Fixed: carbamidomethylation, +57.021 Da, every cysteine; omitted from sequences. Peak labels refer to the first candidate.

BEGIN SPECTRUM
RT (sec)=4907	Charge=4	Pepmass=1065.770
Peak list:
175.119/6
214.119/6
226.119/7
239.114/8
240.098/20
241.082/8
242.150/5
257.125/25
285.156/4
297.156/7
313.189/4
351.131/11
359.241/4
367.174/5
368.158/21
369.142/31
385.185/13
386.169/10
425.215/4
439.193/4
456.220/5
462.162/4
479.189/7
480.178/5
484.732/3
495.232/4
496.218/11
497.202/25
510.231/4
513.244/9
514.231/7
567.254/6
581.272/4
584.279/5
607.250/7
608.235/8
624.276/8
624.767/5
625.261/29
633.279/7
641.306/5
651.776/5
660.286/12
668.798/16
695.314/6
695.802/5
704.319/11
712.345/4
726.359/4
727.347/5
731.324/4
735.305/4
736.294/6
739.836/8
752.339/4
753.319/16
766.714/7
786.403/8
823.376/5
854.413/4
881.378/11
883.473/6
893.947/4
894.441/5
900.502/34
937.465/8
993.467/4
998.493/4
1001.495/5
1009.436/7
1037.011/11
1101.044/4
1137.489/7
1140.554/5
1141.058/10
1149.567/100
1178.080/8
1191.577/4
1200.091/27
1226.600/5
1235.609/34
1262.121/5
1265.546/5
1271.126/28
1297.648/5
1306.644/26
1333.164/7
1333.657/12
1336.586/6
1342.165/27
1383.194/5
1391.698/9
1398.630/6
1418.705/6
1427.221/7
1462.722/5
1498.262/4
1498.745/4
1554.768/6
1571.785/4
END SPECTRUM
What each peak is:
* 175.12 = y1
* 214.12 = internal AAA
* 226.12 = internal PQ
* 241.08 = b2
* 242.15 = internal AAV
* 257.13 = internal QQ
* 285.16 = internal AAAA
* 297.16 = internal PQA
* 313.19 = internal AAAV
* 351.13 = b3-H2O
* 359.24 = y3
* 368.16 = internal EQQ-H2O
* 369.14 = b3
* 385.19 = internal QQQ
* 386.17 = internal EQQ
* 425.22 = internal PQAQ
* 456.22 = internal QQQA
* 479.19 = b4-H2O
* 480.18 = b4-NH3
* 497.20 = b4
* 513.24 = internal QQQQ
* 607.25 = b5-H2O
* 608.24 = b5-NH3
* 625.26 = b5
* 735.31 = b6-H2O
* 736.29 = b6-NH3
* 753.32 = b6
* 766.71 = y20+++
* 786.40 = y13++
* 881.38 = b7
* 883.47 = y7-NH3
* 893.95 = y15++
* 894.44 = y15++ isotope
* 900.50 = y7
* 937.47 = y16++
* 998.49 = y8-NH3
* 1001.50 = y17++
* 1009.44 = b8
* 1037.01 = y18++
* 1101.04 = y19++
* 1137.49 = b9
* 1140.55 = y20-H2O++
* 1141.06 = y20-NH3++
* 1149.57 = y20++
* 1191.58 = y21-NH3++
* 1200.09 = y21++
* 1226.60 = y22-H2O++
* 1235.61 = y22++
* 1262.12 = y23-H2O++
* 1265.55 = b10
* 1271.13 = y23++
* 1297.65 = y24-H2O++
* 1306.64 = y24++
* 1333.16 = y25-H2O++
* 1333.66 = y25-NH3++
* 1336.59 = b11
* 1342.17 = y25++
* 1383.19 = y26-NH3++
* 1391.70 = y26++
* 1418.71 = y27-NH3++
* 1427.22 = y27++
* 1462.72 = y28++
* 1498.26 = y29++
* 1554.77 = y13-NH3
* 1571.79 = y13
Candidate peptides:
* (pyro)-QEQQQQQQQQAAAVAAAATPQAQSSQPQSMLDQQRELAR, 99%
Intensity explained: 77% | Backbone bonds with an ion: 27 of 38 | Protein: Bromodomain-containing protein 4 (BRD4, O60885) | Protein positions: 1291-1329 | Species: Homo sapiens | Observed mass: 4259.051 Da | Order not fixed by the main ion series: Q1-E2, S25-Q26, P27-D32, Q33-E36, L37-A38

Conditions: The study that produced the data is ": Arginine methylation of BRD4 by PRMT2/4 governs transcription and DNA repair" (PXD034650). Sample: Homo sapiens. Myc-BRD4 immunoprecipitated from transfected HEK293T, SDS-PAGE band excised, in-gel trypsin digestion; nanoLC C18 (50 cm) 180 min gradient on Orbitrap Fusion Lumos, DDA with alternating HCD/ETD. The sample: strain: HEK293T; material: Myc-BRD4 immunoprecipitate gel band; genotype: overexpression of Myc-BRD4. The enzyme used for digestion was trypsin. Instrument and fragmentation method: Orbitrap Fusion Lumos, HCD.